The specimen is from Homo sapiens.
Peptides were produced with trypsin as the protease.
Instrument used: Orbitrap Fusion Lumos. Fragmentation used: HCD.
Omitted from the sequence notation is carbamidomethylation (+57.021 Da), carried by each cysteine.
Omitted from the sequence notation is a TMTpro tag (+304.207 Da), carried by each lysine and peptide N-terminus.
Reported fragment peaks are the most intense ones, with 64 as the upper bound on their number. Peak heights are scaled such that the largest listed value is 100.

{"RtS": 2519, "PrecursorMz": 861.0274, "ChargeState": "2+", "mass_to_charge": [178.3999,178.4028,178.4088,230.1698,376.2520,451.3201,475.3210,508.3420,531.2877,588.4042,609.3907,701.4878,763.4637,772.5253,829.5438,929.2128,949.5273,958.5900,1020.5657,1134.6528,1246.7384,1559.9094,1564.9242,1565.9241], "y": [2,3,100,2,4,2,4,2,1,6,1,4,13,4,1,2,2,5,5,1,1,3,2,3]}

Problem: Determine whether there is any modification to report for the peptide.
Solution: Yes, deamidation on Q7.

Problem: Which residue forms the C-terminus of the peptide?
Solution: Lysine, K.

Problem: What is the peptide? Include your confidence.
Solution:
* AVLIAGQ[Deamidated]PGTGK [firm, 99%]

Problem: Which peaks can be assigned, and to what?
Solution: {"376.2520": "b(1)", "451.3201": "y(1)", "475.3210": "b(2)", "508.3420": "y(2)", "588.4042": "b(3)", "609.3907": "y(3)", "701.4878": "b(4)", "763.4637": "y(5)", "772.5253": "b(5)", "829.5438": "b(6)", "949.5273": "y(7)", "958.5900": "b(7)", "1020.5657": "y(8)", "1246.7384": "y(10)"}

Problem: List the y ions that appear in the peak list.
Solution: y1, y2, y3, y5, y7, y8 and y10.

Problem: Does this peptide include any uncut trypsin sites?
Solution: Missed cleavages: none.